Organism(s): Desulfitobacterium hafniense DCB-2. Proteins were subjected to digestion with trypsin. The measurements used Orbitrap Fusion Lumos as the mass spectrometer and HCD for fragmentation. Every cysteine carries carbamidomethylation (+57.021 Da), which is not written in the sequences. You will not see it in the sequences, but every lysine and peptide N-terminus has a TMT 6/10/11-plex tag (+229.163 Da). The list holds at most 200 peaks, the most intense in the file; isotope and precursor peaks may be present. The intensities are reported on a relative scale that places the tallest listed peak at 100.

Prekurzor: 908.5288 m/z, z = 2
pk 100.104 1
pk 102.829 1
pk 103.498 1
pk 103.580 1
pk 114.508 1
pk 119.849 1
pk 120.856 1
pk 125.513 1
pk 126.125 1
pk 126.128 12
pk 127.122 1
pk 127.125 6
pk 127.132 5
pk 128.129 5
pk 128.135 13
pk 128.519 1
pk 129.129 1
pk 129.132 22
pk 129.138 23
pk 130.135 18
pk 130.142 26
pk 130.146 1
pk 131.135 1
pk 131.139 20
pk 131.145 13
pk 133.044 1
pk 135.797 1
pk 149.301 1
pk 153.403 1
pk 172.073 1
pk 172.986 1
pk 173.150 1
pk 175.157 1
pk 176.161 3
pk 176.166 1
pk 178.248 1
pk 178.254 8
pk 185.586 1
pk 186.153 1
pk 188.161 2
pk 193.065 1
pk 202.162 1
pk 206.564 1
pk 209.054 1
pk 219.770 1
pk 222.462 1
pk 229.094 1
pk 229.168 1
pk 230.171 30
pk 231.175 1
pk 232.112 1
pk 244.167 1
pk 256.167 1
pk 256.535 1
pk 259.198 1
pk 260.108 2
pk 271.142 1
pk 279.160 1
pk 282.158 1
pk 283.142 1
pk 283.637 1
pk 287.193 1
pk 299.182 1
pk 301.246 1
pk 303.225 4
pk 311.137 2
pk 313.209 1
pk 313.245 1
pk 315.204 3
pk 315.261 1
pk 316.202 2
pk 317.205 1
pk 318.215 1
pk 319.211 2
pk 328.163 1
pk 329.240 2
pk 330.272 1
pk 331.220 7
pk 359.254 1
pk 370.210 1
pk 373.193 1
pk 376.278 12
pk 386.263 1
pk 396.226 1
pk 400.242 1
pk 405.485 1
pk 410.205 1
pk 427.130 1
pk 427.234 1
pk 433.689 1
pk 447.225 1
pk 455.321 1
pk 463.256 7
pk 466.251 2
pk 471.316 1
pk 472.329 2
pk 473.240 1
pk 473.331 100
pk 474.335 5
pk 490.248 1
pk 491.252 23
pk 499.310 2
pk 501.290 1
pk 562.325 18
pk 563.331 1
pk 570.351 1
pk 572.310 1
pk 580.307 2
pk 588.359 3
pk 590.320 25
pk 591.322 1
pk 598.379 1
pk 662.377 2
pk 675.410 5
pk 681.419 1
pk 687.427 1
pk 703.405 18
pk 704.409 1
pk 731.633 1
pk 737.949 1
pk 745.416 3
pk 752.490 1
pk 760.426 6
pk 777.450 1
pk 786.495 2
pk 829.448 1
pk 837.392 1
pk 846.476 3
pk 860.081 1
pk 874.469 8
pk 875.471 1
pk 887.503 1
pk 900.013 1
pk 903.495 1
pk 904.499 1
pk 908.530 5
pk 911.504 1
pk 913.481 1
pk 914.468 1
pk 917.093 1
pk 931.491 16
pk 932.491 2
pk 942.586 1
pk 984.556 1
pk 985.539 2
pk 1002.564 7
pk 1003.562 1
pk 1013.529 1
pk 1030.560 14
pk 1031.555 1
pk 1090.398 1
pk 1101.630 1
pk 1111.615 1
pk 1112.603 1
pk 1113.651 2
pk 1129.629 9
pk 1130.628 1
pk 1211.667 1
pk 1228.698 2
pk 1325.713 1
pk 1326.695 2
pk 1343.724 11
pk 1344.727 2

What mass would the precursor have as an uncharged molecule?
Take the m/z, subtract 1.00728, multiply what remains by 2, and you get 1815.043 Da.

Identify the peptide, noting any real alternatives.
TCVIGNGVVVDPK
Estimated confidence: firm, 99%

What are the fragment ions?
376.278 -> y1; 473.331 -> y2; 588.359 -> y3; 687.427 -> y4; 786.495 -> y5; 942.586 -> y7; 1113.651 -> y9; 331.220 -> b1; 491.252 -> b2; 590.320 -> b3; 703.405 -> b4; 760.426 -> b5; 874.469 -> b6; 931.491 -> b7; 1030.560 -> b8; 1129.629 -> b9; 1228.698 -> b10; 1343.724 -> b11; 359.254 -> y1-NH3; 455.321 -> y2-H2O; 570.351 -> y3-H2O; 473.240 -> b2-H2O; 572.310 -> b3-H2O; 913.481 -> b7-H2O; 914.468 -> b7-NH3; 1013.529 -> b8-NH3; 1111.615 -> b9-H2O; 1112.603 -> b9-NH3; 1211.667 -> b10-NH3; 1325.713 -> b11-H2O; 1326.695 -> b11-NH3; 303.225 -> a1; 463.256 -> a2; 562.325 -> a3; 675.410 -> a4; 846.476 -> a6; 903.495 -> a7; 1002.564 -> a8; 1101.630 -> a9; 900.013 -> precursor-NH3^2+; 908.530 -> precursor^2+; 172.073 -> GN internal; 229.094 -> GNG internal; 232.112 -> CV-CO internal; 256.167 -> GVV internal; 260.108 -> CV internal; 271.142 -> NGV internal; 328.163 -> GNGV internal; 370.210 -> NGVV internal; 373.193 -> CVI internal; 133.044 -> immonium C(cam); 230.171 -> tag ion; 126.125 -> reporter ion; 126.128 -> reporter ion; 127.122 -> reporter ion; 127.125 -> reporter ion; 127.132 -> reporter ion; 128.129 -> reporter ion; 128.135 -> reporter ion; 129.129 -> reporter ion; 129.132 -> reporter ion; 129.138 -> reporter ion; 130.135 -> reporter ion; 130.142 -> reporter ion; 130.146 -> reporter ion; 131.135 -> reporter ion; 131.139 -> reporter ion; 131.145 -> reporter ion; 231.175 -> tag ion isotope; 474.335 -> y2 isotope; 563.331 -> a3 isotope; 591.322 -> b3 isotope; 704.409 -> b4 isotope; 875.471 -> b6 isotope; 904.499 -> a7 isotope; 932.491 -> b7 isotope; 1003.562 -> a8 isotope; 1031.555 -> b8 isotope; 1130.628 -> b9 isotope; 1344.727 -> b11 isotope

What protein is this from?
Adenylosuccinate synthetase (purA, B8G0I5), residues 65 to 77.

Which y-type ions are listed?
y1, y2, y3, y4, y5, y7 and y9.